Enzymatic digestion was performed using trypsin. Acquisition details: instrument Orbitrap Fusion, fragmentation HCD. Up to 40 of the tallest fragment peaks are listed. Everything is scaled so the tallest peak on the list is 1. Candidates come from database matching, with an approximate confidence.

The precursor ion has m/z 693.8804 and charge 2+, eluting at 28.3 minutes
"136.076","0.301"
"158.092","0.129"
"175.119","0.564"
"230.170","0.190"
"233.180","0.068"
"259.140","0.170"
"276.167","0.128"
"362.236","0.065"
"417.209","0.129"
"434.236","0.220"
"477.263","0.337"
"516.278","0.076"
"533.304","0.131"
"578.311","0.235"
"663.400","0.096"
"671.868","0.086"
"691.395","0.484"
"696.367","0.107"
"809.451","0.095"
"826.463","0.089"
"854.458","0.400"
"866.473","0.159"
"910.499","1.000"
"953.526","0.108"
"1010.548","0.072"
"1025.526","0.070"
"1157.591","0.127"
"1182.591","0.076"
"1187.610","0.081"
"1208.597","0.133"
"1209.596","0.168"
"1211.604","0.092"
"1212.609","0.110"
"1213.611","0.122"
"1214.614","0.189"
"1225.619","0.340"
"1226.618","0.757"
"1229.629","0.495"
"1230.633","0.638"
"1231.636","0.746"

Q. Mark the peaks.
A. 136.076 immonium Y; 158.092 y(1)-17; 175.119 y(1); 259.140 y(2)-17; 276.167 y(2); 362.236 b(1); 417.209 y(4)-17; 434.236 y(4); 477.263 b(2); 516.278 y(5)-17; 533.304 y(5); 578.311 b(3); 663.400 a(4); 691.395 b(4); 696.367 y(6); 809.451 y(7); 826.463 a(5); 854.458 b(5); 910.499 y(8); 953.526 b(6); 1010.548 b(7); 1025.526 y(9)

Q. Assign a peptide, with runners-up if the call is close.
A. {"(+304.21)-GDTLYVGTTR": 0.99}

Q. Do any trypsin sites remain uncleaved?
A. No missed cleavages.

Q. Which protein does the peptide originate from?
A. Echinoderm microtubule-associated protein-like 2 (Eml2, Q6P6T4), residues 348 to 357.